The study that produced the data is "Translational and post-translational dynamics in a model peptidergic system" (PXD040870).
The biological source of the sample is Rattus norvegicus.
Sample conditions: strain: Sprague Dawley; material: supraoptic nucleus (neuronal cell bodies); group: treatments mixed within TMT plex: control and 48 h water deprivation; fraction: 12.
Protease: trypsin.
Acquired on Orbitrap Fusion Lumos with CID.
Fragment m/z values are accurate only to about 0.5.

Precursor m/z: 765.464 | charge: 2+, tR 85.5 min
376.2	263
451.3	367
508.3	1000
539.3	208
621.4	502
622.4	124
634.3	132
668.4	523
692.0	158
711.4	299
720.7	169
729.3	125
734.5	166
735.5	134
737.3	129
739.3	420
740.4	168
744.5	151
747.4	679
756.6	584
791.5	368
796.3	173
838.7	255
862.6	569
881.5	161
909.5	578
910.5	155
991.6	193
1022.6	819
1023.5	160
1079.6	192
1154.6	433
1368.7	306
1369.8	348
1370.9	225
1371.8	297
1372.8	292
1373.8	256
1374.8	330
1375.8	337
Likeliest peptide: [+304.2071]-AYEAGLIGK[+304.2071] (firm)
Chemical formula: C58[13C]14H118N12[15N]4O19 | Monoisotopic mass: 1528.9110 Da | Intensity explained: 66% | Cleavages seen: 8 of 8 | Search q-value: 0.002 | From protein: NADH dehydrogenase [ubiquinone] flavoprotein 1, mitochondrial (Ndufv1, A0A8I6ALF5) | Location: 176-184 | Protein's organism: Rattus norvegicus | Termini: one end was not made by the enzyme | Stretches of unproven order: none
Assignments: {"508.3": "y2", "1022.6": "b7", "756.6": "precursor-H2O 2+", "909.5": "b6", "862.6": "y6", "668.4": "b3", "621.4": "y3", "1154.6": "y8", "739.3": "b4", "791.5": "y5", "451.3": "y1", "711.4": "a4", "376.2": "b1", "539.3": "b2", "991.6": "y7", "1079.6": "b8", "796.3": "b5", "740.4": "b4 iso1", "734.5": "y4", "881.5": "a6", "1023.5": "b7 iso1", "910.5": "b6 iso1", "622.4": "y3 iso1"}